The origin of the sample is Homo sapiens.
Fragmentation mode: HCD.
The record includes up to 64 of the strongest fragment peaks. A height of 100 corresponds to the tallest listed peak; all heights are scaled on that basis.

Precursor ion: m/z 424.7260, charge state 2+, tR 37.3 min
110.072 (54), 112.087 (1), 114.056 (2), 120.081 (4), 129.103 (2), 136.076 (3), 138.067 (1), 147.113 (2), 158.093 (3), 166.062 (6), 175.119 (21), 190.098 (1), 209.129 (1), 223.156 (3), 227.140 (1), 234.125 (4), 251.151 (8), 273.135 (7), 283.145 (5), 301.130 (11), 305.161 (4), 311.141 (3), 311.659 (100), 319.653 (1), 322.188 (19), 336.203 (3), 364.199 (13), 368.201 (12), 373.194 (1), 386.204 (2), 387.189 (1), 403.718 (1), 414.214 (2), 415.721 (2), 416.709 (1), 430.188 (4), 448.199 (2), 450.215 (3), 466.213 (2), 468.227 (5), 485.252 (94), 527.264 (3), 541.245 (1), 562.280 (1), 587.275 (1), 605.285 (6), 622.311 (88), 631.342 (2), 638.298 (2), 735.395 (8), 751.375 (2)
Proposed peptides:
1. (ac)-AIHYFR	0.99
Mods: acetylation on the N-terminus | Chemical formula: C41H57N11O9 | Error: +4.0 ppm | Cleavages seen: 5 of 5 | Measured neutral mass: 847.437 Da | Order not shown by the fragments: none
Peak assignments: 110.072 (imm H), 112.087 (imm R-NH3), 114.056 (b1), 120.081 (imm F), 136.076 (imm Y), 158.093 (y1-NH3), 175.119 (y1), 209.129 (b2-H2O), 223.156 (internal IH-CO), 227.140 (b2), 251.151 (internal IH), 273.135 (internal HY-CO), 283.145 (internal YF-CO), 301.130 (internal HY), 305.161 (y2-NH3), 311.141 (internal YF), 311.659 (y4 2+), 322.188 (y2), 336.203 (a3), 364.199 (b3), 368.201 (y5 2+), 414.214 (internal IHY), 415.721 (precursor-H2O 2+), 448.199 (internal HYF), 468.227 (y3-NH3), 485.252 (y3), 527.264 (b4), 605.285 (y4-NH3), 622.311 (y4), 735.395 (y5)